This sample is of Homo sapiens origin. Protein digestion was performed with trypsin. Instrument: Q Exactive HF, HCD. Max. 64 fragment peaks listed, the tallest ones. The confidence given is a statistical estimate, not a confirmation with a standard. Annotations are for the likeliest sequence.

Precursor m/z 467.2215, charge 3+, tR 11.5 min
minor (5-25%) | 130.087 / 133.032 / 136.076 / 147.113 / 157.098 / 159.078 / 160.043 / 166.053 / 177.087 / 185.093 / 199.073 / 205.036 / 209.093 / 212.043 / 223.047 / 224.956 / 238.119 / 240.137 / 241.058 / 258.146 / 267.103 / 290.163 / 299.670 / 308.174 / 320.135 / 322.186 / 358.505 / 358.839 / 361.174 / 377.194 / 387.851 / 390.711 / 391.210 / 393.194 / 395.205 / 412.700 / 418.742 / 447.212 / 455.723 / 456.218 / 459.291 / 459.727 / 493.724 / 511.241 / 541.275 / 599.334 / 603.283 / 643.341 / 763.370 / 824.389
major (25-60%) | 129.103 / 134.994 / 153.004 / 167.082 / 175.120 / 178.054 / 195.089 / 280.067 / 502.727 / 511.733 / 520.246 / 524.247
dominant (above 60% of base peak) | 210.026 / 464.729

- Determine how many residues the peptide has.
  Peptide length = 14 residues.

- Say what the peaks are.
  y2 +AS at 177.087, y4 +PS at 361.174, y12++ at 603.283, b2 +HG at 195.089, b3 +L at 308.174, b4 +S at 395.205, b5 +E at 524.247, b8 +KGD at 824.389, b8++ at 412.700, b9++ +S at 456.218, b10++ +Q at 520.246, y2-H2O at 159.078, b3-H2O at 290.163, b4-H2O at 377.194, b9-H2O++ at 447.212, b10-H2O++ at 511.241, b10-NH3++ at 511.733, internal-GLS-H2O at 240.137, internal-GLS at 258.146

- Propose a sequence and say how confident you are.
  HGLSEKGDSQPSAS
ID confidence: firm, 99%

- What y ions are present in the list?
  y2, y4 and y12.

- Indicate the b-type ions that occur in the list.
  b2, b3, b4, b5, b8, b9 and b10.

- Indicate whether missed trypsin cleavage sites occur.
  1, after K6.